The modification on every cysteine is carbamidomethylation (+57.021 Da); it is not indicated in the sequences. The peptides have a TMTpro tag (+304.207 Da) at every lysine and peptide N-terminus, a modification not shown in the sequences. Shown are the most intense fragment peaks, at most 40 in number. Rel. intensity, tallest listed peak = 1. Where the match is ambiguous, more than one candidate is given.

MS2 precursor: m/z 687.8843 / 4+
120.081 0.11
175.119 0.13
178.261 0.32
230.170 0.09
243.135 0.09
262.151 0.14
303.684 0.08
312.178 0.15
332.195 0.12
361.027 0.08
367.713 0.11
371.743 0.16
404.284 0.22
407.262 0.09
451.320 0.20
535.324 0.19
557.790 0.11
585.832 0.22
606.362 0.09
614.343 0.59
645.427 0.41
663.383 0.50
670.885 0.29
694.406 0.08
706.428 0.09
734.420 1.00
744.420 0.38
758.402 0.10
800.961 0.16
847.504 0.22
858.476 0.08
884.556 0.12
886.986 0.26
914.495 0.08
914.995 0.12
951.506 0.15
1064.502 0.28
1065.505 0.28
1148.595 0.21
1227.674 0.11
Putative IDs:
#1 VMAGALEGDIFIGPKAEEHR (65%)
#2 VMAGALEGDLFIGPKAEEHR (35%)
The sequence fits with Ile and with Leu.
Observed mass: 2747.508 Da
Matched peaks (top candidate): b5 = 734.420; y8++ = 614.343; b4 = 663.383; y10++ = 744.420; y9++ = 670.885; y13++ = 886.986; y7++ = 585.832; b6 = 847.504; b1 = 404.284; b9 = 1148.595; b2 = 535.324; y11++ = 800.961; y2 = 312.178; y14++ = 951.506; y1 = 175.119; imm(F) = 120.081; y8 = 1227.674; a5 = 706.428; b3 = 606.362; int LE = 243.135; y12++ = 858.476

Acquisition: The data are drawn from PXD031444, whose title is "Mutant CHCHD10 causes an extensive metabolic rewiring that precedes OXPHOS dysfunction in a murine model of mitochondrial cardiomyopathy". organism=Mus musculus. Digestion: trypsin. The measurements used Orbitrap Fusion Lumos as the mass spectrometer and HCD for fragmentation.